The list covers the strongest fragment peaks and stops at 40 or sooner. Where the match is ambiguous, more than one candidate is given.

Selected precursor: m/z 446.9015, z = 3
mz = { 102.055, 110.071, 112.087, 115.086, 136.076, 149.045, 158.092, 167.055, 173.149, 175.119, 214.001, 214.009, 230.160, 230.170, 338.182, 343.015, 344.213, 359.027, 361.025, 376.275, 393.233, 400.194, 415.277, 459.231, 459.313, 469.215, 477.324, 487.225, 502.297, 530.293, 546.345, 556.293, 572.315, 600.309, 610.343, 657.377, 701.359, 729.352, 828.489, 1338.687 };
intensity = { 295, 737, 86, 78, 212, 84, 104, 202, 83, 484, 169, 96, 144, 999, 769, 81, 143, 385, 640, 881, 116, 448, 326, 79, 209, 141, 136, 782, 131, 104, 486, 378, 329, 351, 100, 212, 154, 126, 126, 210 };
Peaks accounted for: 230.170 -> whole tag, 376.275 -> y1, 487.225 -> b4, 546.345 -> y3-CH4SO, 400.194 -> b3, 600.309 -> b5, 572.315 -> a5, 102.055 -> imm(E), 1338.687 -> precursor, 459.313 -> y2-CH4SO, 701.359 -> a6, 469.215 -> b4-H2O, 729.352 -> b6, 610.343 -> y3, 112.087 -> imm(R-NH3), 459.231 -> a4
Possible sequences: {"RQDSLESM[+15.9949]K[+229.1629]": "99%"}
Mods: oxidation on M8 and a TMT 6/10/11-plex tag on K9 | Chemical formula: C51[13C]4H96N15[15N]O20S | Calculated monoisotopic mass: 1337.6812 Da | Mass error: +1.1 ppm | Bonds covered: 5 of 8 | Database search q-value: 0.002

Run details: Sample species: Homo sapiens. Experimental condition: material: esophageal biopsy; multiplexed: Barrett's esophagus, paired adjacent normal and non-Barrett's control biopsies. Digested with trypsin. These spectra were measured on Q Exactive HF-X. Processing: isotope clusters collapsed and converted to charge 1; other peaks left as measured.